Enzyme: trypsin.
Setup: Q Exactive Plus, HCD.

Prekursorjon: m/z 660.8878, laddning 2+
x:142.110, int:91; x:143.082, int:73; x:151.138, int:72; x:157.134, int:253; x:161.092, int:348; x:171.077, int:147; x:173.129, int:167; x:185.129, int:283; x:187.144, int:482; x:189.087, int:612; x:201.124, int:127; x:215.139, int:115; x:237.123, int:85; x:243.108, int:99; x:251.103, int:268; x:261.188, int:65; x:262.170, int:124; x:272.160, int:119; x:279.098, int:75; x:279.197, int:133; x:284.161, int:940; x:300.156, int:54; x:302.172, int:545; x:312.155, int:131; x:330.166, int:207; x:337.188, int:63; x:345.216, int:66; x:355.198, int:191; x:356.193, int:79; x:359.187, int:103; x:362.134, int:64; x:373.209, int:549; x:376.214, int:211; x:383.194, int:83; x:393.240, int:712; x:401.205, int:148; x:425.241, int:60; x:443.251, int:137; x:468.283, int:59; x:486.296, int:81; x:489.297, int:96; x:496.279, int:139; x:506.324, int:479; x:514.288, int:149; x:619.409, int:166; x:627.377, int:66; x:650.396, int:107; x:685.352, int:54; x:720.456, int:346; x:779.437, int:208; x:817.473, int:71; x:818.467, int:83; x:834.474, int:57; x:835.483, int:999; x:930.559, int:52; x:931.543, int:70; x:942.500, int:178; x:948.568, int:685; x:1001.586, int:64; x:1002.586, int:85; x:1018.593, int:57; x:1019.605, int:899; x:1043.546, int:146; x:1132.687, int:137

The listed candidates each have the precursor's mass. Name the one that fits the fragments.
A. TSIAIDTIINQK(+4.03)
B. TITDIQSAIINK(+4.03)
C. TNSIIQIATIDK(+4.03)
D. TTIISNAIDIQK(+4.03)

A fits best. Matching the b and y ions to the spectrum gives 14 for A, 2 for B, 1 for C and 2 for D.

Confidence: firm
Peak assignments: 151.14 y1 | 157.13 internal IA-CO | 161.09 a2 | 171.08 b2-H2O | 173.13 internal SI-CO | 185.13 internal IA | 187.14 internal TI-CO | 189.09 b2 | 201.12 internal SI | 215.14 internal TI | 243.11 internal NQ | 261.19 y2-H2O | 262.17 y2-NH3 | 272.16 internal SIA | 279.20 y2 | 284.16 b3-H2O | 300.16 internal AID | 302.17 b3 | 312.16 internal IDT-H2O | 330.17 internal IDT | 345.22 a4 | 355.20 b4-H2O | 356.19 internal INQ | 373.21 b4 | 376.21 y3-NH3 | 393.24 y3 | 401.21 internal AIDT | 443.25 internal IDTI | 468.28 b5-H2O | 486.30 b5 | 489.30 y4-NH3 | 506.32 y4 | 619.41 y5 | 720.46 y6 | 817.47 y7-H2O | 835.48 y7 | 930.56 y8-H2O | 931.54 y8-NH3 | 948.57 y8 | 1001.59 y9-H2O | 1002.59 y9-NH3 | 1019.61 y9 | 1132.69 y10